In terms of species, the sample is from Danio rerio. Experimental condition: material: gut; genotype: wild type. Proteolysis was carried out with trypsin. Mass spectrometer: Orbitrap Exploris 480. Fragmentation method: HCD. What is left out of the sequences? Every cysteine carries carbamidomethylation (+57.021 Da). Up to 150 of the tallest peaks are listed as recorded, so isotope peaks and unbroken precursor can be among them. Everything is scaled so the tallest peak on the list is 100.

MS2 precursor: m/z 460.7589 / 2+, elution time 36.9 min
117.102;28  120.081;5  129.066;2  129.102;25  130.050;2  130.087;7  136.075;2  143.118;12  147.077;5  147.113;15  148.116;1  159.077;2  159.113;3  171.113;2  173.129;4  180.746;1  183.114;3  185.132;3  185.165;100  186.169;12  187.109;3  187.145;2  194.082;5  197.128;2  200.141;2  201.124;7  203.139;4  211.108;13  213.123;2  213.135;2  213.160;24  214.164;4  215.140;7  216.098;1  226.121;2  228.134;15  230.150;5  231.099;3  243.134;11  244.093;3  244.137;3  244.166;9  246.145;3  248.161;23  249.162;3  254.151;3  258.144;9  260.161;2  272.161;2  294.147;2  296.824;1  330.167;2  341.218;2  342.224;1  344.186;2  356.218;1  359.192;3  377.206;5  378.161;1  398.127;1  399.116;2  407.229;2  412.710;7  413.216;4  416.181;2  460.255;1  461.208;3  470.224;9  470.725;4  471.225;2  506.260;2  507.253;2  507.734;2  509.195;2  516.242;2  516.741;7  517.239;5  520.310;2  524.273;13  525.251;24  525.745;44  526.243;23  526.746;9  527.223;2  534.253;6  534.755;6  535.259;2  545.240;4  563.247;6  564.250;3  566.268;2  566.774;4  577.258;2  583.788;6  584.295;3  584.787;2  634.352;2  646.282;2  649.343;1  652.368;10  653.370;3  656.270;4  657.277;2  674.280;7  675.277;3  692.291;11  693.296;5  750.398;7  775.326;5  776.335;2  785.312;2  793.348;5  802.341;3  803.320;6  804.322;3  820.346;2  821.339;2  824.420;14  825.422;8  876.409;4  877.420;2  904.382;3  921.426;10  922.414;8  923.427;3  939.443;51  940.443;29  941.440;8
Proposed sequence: AVTEIYPK (80%)
Neutral mass: 919.503 Da
Peak assignments: 129.10 -> y1-H2O, 147.11 -> y1, 143.12 -> a2, 244.17 -> y2, 130.09 -> y1-NH3, 750.40 -> y6, 254.15 -> b3-H2O, 171.11 -> b2, 272.16 -> b3, 407.23 -> y3, 136.08 -> immonium Y, 520.31 -> y4, 148.12 -> y1 iso1